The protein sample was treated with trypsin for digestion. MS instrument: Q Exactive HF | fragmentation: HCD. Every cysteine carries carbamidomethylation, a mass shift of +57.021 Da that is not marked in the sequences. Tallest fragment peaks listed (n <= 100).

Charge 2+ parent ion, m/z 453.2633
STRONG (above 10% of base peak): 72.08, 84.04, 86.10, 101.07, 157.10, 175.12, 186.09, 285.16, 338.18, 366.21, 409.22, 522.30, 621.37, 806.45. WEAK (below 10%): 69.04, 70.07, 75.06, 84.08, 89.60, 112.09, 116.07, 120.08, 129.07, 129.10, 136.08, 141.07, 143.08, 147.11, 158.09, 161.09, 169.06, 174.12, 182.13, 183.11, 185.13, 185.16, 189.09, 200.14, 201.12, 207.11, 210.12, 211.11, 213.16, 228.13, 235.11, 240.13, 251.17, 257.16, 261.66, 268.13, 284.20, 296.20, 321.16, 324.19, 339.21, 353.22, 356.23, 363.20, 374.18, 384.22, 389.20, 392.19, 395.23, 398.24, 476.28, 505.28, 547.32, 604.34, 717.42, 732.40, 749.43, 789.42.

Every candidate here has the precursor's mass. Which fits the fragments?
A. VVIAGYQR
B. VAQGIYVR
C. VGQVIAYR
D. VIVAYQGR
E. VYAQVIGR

C

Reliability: very high, 99%
Explained peaks:
175.12  y1
338.18  y2
409.22  y3
522.30  y4
261.66  y4 2+
621.37  y5
749.43  y6
806.45  y7
157.10  b2
285.16  b3
384.22  b4
158.09  y1-NH3
321.16  y2-NH3
392.19  y3-NH3
505.28  y4-NH3
604.34  y5-NH3
732.40  y6-NH3
789.42  y7-NH3
268.13  b3-NH3
366.21  b4-H2O
129.10  a2
257.16  a3
356.23  a4
185.13  int(IA)
185.16  int(VI-CO)
186.09  int(GQ)
200.14  int(QV-CO)
207.11  int(AY-CO)
213.16  int(VI)
228.13  int(QV)
235.11  int(AY)
284.20  int(VIA)
398.24  int(GQVI)
72.08  immonium V
84.04  immonium Q-NH3
86.10  immonium L/I
101.07  immonium Q
112.09  immonium R-NH3
136.08  immonium Y